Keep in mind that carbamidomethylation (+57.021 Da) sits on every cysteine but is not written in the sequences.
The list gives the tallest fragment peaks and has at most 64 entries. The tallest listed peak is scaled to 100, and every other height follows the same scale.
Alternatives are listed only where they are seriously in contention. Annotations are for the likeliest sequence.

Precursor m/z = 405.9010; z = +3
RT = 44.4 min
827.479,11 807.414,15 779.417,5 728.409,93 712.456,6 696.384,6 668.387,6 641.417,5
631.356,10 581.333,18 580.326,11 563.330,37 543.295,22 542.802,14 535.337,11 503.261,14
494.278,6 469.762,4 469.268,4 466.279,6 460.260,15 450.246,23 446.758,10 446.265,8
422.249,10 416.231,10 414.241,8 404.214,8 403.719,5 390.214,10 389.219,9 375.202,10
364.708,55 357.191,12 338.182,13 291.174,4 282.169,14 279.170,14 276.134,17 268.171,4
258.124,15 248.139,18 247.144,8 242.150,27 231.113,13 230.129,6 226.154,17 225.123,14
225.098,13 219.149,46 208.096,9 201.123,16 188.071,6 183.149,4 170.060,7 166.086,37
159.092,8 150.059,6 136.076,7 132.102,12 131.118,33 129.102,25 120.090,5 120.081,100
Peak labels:
  166.086 y1+
  279.170 y2+
  416.231 y3+
  503.261 y4+
  631.356 y5+
  728.409 y6+
  364.708 y6++
  827.479 y7+
  414.241 y7++
  242.150 b2+
  389.219 b3+
  469.268 b8++
  542.802 y9-H2O++
  543.295 y9-NH3++
  225.123 b2-NH3+
  460.260 b8-H2O++
  219.149 internal-FV-CO
  225.098 internal-SH
  226.154 internal-PK
  247.144 internal-FV
  248.139 internal-QF-CO
  276.134 internal-QF
  338.182 internal-SHL
  375.202 internal-QFV
  450.246 internal-PKSH
  466.279 internal-KSHL
  563.330 internal-PKSHL
  120.081 immonium F
Putative peptide: LQFVPKSHLF - near certain, 99%
Formula: C60H90N14O13; Calculated mass: 1214.6812 Da; Precursor mass error: -0.0 ppm; Share of listed intensity explained: 65%; Bond coverage: 8 of 9; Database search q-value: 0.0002; Protein match: WD repeat-containing protein 3 (WDR3, Q9UNX4); Taxon: Homo sapiens

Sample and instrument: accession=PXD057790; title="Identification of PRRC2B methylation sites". The material is from Homo sapiens. Recorded for this sample: strain: HEK 293T; extract: chymotrypsin digest. Proteins were subjected to digestion with chymotrypsin. Spectra were recorded on Q Exactive using HCD fragmentation.